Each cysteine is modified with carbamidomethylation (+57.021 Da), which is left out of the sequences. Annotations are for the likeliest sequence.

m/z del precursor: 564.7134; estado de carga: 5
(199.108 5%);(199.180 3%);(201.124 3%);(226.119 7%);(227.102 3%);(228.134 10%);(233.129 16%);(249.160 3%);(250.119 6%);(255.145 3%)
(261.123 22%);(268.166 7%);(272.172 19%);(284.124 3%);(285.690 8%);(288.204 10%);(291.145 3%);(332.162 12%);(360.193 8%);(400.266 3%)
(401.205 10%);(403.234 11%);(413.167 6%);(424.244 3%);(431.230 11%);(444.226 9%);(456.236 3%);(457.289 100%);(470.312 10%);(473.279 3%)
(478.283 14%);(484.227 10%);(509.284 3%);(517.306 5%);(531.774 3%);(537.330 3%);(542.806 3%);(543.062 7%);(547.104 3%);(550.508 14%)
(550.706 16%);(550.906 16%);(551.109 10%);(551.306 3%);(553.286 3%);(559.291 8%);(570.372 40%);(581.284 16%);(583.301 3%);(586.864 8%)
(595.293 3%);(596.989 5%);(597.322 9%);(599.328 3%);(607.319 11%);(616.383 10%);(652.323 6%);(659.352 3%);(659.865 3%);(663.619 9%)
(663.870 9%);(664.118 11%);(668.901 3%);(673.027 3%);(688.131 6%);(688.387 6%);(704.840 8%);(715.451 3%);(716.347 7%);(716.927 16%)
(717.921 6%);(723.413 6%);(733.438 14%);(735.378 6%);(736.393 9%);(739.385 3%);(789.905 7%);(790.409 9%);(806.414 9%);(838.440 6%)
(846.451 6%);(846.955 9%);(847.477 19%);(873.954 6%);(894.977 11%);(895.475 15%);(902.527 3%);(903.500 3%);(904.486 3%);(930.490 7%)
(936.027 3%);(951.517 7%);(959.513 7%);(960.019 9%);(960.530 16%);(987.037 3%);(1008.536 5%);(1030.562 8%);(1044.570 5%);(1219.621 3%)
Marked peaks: 272.172 [y2] | 400.266 [y3] | 457.289 [y4] | 570.372 [y5] | 285.690 [y5^2] | 733.438 [y6] | 847.477 [y7] | 424.244 [y7^2] | 537.330 [y9^2] | 586.864 [y10^2] | 716.927 [y12^2] | 478.283 [y12^3] | 936.027 [y16^2] | 723.413 [y19^3] | 550.508 [y25^5] | 226.119 [b3] | 444.226 [b5] | 652.323 [b7] | 873.954 [b17^2] | 930.490 [b18^2] | 987.037 [b19^2] | 255.145 [y2-NH3] | 360.193 [internal-PYV] | 473.279 [internal-PYVL] | 581.284 [internal-PGAFAH] | 550.706 [y25^5 13C] | 550.906 [y25^5 13C2] | 551.109 [y25^5 13C3]
Likeliest peptide: APGAFAHPTVTTVHPYVLLNYLGKPR
How sure: 99%
Competing matches: none in contention
Modified residues: none | Precursor error: +0.8 ppm | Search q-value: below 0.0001 | Neutral mass: 2818.531 Da | Order not fixed by the main ion series: P2-G3, A4-F5, A6-H7, P8-V10, T11-H14, P15-Y16, P25-R26

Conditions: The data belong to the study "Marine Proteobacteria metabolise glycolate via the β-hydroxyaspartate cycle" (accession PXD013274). Species of origin: Paracoccus denitrificans PD1222. Recorded for this sample: strain: PD1222; material: cells; time: mid-exponential phase; extract: SDS lysate, tryptic peptides (SP3). Protease for the digest: trypsin. Instrument of acquisition: Q Exactive.